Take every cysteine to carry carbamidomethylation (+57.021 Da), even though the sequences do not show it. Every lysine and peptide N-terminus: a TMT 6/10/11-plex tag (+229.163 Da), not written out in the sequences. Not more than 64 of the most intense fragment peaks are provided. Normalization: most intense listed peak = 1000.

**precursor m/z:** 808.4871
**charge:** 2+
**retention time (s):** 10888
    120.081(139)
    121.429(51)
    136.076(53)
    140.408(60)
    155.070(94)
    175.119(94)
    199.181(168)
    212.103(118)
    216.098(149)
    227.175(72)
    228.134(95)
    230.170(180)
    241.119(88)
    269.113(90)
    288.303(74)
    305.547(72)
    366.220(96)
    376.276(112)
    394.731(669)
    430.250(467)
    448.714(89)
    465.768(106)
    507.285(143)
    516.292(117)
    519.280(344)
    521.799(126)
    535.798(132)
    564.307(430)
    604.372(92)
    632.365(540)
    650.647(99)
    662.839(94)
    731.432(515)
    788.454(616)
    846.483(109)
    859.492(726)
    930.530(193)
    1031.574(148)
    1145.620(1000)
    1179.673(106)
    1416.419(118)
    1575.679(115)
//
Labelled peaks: 519.28 is b3 | 632.37 is b4 | 731.43 is b5 | 788.45 is b6 | 859.49 is b7 | 930.53 is b8 | 1031.57 is b9 | 1145.62 is b11 | 227.18 is y2-H2O | 604.37 is a4 | 216.10 is int(TGG) | 228.13 is int(VGA) | 230.17 is cleaved tag
Top candidate: GTMIVGAATGGILLL [0.99]
Molecular formula: C70[13C]4H131N16[15N]O20S | Calculated monoisotopic mass: 1614.9582 Da | Share of listed intensity explained: 52% | Bonds covered: 8 of 14 | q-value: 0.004 | From protein: Apolipoprotein L2 (APOL2, Q9BQE5) | Protein positions: 271-285 | Organism: Homo sapiens | Precursor neutral mass: 1614.960 Da | Residues the ladder does not order: G1-M3

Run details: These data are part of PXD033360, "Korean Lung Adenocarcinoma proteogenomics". Source organism: Homo sapiens. Sample conditions: material: lung tissue; clinical group: never-smoker lung adenocarcinoma without EGFR or ALK alteration; extract: tryptic peptides, high-pH reversed-phase fraction, global proteome; fraction: 24. Digestion of the proteins employed trypsin. Instrument: Q Exactive; fragmentation: HCD.